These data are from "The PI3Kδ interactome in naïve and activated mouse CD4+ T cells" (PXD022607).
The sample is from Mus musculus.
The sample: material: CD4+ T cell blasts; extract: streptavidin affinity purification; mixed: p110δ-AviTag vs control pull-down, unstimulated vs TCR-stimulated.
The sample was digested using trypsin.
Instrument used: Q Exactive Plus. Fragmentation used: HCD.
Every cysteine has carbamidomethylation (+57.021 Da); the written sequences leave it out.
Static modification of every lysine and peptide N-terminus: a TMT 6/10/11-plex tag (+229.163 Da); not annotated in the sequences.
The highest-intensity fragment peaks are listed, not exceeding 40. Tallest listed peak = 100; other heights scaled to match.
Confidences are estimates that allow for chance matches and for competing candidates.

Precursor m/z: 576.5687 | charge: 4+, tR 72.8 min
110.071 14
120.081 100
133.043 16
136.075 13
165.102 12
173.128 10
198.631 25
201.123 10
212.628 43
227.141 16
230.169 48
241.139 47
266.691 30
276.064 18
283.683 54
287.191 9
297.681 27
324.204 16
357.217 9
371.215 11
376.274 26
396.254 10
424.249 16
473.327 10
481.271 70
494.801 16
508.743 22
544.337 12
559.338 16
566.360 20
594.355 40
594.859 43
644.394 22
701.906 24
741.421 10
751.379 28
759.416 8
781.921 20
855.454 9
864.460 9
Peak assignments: imm(F) 120.08; b3 481.27; cleaved tag 230.17; b3²⁺ 241.14; b2²⁺ 212.63; y8²⁺ 594.86; b4 594.36; y2²⁺ 266.69; b4²⁺ 297.68; y1 376.27; y10²⁺ 701.91; b7²⁺ 508.74; y9²⁺ 644.39; a4 566.36; y11²⁺ 781.92; internal CD 276.06; y6²⁺ 494.80; imm(C(cam)) 133.04; y3²⁺ 324.20; b2 424.25; imm(H) 110.07; y7²⁺ 544.34; b5²⁺ 371.22; internal VT-CO 173.13; b5 741.42; internal VT 201.12; a2 396.25; b1 287.19; y12²⁺ 855.45; y4-NH3 759.42
Top candidate: GHGLFCDVTVIVEDRK (confidence 99%)
Monoisotopic mass: 2302.2509 Da; Cleavages seen: 13 of 15; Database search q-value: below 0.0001; From protein: Transcriptional regulator Kaiso (Zbtb33, Q8BN78); Species: Mus musculus; Precursor neutral mass: 2302.246 Da; Order taken from the database: I11-E13